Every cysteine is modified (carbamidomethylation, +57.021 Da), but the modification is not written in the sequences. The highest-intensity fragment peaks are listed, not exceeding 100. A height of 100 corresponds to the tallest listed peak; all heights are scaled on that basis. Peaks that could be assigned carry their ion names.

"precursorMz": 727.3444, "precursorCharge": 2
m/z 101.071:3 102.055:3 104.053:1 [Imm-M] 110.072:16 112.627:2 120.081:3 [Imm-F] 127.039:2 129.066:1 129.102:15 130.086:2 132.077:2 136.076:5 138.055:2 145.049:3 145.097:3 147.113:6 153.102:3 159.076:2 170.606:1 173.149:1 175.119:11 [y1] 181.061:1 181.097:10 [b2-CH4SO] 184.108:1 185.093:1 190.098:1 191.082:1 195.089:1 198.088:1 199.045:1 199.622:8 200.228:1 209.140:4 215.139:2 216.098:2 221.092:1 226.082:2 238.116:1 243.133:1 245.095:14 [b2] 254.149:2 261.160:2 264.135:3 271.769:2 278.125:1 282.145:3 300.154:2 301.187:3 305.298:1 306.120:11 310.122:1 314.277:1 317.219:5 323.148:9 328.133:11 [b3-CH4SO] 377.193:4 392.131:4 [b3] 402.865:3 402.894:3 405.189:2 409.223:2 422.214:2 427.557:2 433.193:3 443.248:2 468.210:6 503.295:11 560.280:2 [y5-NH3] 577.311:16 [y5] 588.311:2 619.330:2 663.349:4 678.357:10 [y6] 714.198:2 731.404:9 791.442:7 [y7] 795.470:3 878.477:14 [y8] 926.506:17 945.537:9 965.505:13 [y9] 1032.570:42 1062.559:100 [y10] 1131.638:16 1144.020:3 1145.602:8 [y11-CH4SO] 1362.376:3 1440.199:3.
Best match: M[+15.9949]PM[+15.9949]PSSLTPFSAR
Probability correct: 0.99
Monoisotopic mass: 1452.6741 Da; Precursor error: +0.1 ppm; Explained intensity: 42%; Precursor neutral mass: 1452.674 Da

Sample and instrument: Organism(s): Schistosoma mansoni. The sample: material: esophageal fragment; time: adult, 45 days after mouse infection. The digestion used trypsin.